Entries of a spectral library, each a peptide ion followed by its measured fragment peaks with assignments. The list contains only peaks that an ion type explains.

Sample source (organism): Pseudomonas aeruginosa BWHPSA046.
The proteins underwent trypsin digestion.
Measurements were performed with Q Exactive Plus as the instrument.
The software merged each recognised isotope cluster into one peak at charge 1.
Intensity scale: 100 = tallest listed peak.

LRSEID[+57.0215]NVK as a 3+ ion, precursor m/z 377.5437
84.045 16 immonium E-H2O
84.081 23 immonium K-NH3
86.097 100 immonium L/I
87.056 3 immonium N
101.108 2 immonium K
102.055 24 immonium E
112.088 1 immonium R-NH3
127.087 1 b2-NH3 2+
129.102 18 y1-H2O
130.087 9 y1-NH3
135.600 1 b2 2+
147.113 17 y1
186.124 4 internal NV-CO
189.088 4 internal SE-CO
214.121 2 internal NV
217.083 3 internal SE
228.171 2 y2-H2O
243.639 4 b4 2+
246.180 12 y2
253.166 19 b2-NH3
270.192 11 b2
287.098 26 internal D[+57.0215]N
343.197 3 y3-NH3
357.224 8 b3
360.223 11 y3
373.184 4 internal RSE
386.166 6 internal D[+57.0215]NV
458.273 22 a4
468.260 3 b4-H2O
486.267 78 b4
500.261 3 y8-H2O 2+
515.247 7 y4-NH3
532.273 57 y4
571.357 6 a5
581.342 3 b5-H2O
599.352 7 b5
645.357 9 y5
1017.535 8 y8
Estimated confidence: 0.90

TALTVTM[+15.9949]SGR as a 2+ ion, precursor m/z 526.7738
74.061 56 a1
86.097 100 immonium L/I
145.097 36 a2
155.081 63 b2-H2O
158.092 13 y1-NH3
173.092 67 b2
175.119 54 y1
567.255 32 y5
666.323 33 y6
703.378 21 y7-CH4SO
767.366 54 y7
Estimated confidence: 0.90
Also possible: TALTLSM[+15.9949]SGR, 0.10

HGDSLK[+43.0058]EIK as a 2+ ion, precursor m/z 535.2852
84.045 3 immonium E-H2O
84.081 15 immonium K-NH3
86.097 26 immonium L/I
102.055 7 immonium E
110.072 100 immonium H
129.102 30 y1-H2O
130.086 17 y1-NH3
147.113 36 y1
167.093 5 a2
195.088 21 b2
242.186 4 y2-H2O
260.197 33 y2
292.105 3 b3-H2O
310.116 8 b3
341.170 4 b6 2+
371.230 6 y3-H2O
389.239 5 y3
492.219 5 b5-H2O
510.230 10 b5
526.282 5 p-H2O 2+
664.304 7 b6-NH3
681.332 3 b6
760.458 2 y6
793.347 14 b7-NH3
810.370 15 b7
857.478 13 y7-H2O
858.456 4 y7-NH3
875.479 3 y7
915.484 11 y8-NH3
932.506 10 y8
1069.567 71 p
Estimated confidence: 0.90

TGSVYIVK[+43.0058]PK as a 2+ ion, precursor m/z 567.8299
84.081 20 immonium K-NH3
86.097 100 immonium L/I
129.103 37 y1-H2O
130.086 6 y1-NH3
131.082 12 a2
136.075 51 immonium Y
159.077 37 b2
159.113 27 internal SV-CO
187.108 19 internal SV
226.156 15 y2-H2O
228.097 39 b3-H2O
244.166 43 y2
246.108 48 b3
249.160 17 internal YI-CO
271.176 10 internal VK[+43.0058]
277.154 14 internal YI
317.182 7 a4
327.167 16 b4-H2O
345.181 7 b4
376.224 13 internal VYI
415.269 19 y3
514.335 28 y4
627.419 29 y5
790.479 55 y6
Estimated confidence: 0.90